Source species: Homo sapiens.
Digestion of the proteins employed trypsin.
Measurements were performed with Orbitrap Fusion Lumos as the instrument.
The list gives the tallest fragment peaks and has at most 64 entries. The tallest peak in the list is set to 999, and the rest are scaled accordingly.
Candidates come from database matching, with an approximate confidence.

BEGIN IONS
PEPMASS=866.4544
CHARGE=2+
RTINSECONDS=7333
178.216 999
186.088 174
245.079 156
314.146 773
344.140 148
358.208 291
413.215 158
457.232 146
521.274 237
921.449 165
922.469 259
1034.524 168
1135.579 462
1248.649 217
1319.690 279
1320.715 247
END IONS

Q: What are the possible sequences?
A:
1) NAQVALTIWDVYGPGK, 99%

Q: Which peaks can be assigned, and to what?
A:
* 186.088 = b2
* 314.146 = b3
* 358.208 = y4
* 413.215 = b4
* 521.274 = y5
* 921.449 = y8
* 1034.524 = y9
* 1135.579 = y10
* 1248.649 = y11
* 1319.690 = y12